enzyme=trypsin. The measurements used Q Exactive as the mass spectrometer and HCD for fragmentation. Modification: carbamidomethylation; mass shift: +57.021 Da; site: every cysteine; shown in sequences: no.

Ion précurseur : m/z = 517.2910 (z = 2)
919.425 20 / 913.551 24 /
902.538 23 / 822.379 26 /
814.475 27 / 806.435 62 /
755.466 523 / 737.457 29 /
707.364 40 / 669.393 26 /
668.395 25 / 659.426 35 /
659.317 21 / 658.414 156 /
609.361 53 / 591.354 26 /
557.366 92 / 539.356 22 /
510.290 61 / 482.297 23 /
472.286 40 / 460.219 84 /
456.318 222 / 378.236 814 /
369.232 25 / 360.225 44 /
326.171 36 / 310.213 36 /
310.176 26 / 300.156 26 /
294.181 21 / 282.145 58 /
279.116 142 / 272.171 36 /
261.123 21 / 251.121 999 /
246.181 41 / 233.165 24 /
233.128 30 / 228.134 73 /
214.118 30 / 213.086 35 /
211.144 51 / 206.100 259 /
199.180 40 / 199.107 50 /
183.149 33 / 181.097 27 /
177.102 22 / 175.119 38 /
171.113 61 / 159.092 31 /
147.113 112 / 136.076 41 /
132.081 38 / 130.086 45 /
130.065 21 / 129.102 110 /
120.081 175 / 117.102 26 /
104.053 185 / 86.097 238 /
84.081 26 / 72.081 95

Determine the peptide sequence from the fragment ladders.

Neutral mass 1032.567 Da (precursor m/z 517.2910, 2+).

Series: y; read from: C-terminus; start: water plus a proton (19.018):
y1 147.113: +128.095 = K
y2 246.181: +99.068 = V
y4 456.318: +210.137 = a gap that could be L/I + P
y5 557.366: +101.048 = T
y6 658.414: +101.048 = T
y7 755.466: +97.052 = P
y8 902.538: +147.072 = F
Beyond the last y ion, up to the whole peptide (MH+): 131.04 = M

What the steps support is MFPTT[210.137]VK; they leave the rest open.

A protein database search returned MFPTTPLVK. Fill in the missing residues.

210.137 Da is PL, whose residues add up to 210.137.
Whole peptide: calculated 1032.568 Da, measured 1032.567.

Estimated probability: 99%
Fragment matches:
72.081 → imm(V)
84.081 → imm(K-NH3)
86.097 → imm(L/I)
104.053 → imm(M)
120.081 → imm(F)
129.102 → y1-H2O
130.086 → y1-NH3
147.113 → y1
171.113 → int PT-CO
181.097 → int PT-H2O
183.149 → int PL-CO
199.107 → int PT
211.144 → int PL
246.181 → y2
251.121 → a2
279.116 → b2
282.145 → int PTT-H2O
300.156 → int PTT
310.213 → int PLV
369.232 → y7-H2O(2+)
378.236 → y7(2+)
456.318 → y4
510.290 → int PTTPL
539.356 → y5-H2O
557.366 → y5
609.361 → int PTTPLV
658.414 → y6
737.457 → y7-H2O
755.466 → y7
902.538 → y8